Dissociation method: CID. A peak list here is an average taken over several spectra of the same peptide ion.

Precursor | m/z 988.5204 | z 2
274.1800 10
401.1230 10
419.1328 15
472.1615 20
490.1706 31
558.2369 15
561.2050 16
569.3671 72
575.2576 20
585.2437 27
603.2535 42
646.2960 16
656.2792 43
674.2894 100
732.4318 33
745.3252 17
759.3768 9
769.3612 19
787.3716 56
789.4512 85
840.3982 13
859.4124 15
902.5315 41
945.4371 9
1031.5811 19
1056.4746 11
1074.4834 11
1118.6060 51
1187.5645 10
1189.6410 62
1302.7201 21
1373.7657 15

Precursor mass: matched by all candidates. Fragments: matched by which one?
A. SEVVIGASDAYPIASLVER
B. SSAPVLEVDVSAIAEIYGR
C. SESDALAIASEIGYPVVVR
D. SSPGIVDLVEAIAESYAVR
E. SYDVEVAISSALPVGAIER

C fits best. Matched b and y ions stand at 1 for A, 0 for B, 18 for C, 1 for D and 0 for E.

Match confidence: near certain, 99%
Annotation:
* 274.1800 = y2
* 401.1230 = b4-H2O
* 419.1328 = b4
* 472.1615 = b5-H2O
* 490.1706 = b5
* 569.3671 = y5
* 575.2576 = a6
* 585.2437 = b6-H2O
* 603.2535 = b6
* 646.2960 = a7
* 656.2792 = b7-H2O
* 674.2894 = b7
* 732.4318 = y6
* 759.3768 = a8
* 769.3612 = b8-H2O
* 787.3716 = b8
* 789.4512 = y7
* 840.3982 = b9-H2O
* 902.5315 = y8
* 945.4371 = b10
* 1031.5811 = y9
* 1056.4746 = b11-H2O
* 1074.4834 = b11
* 1118.6060 = y10
* 1187.5645 = b12
* 1189.6410 = y11
* 1302.7201 = y12
* 1373.7657 = y13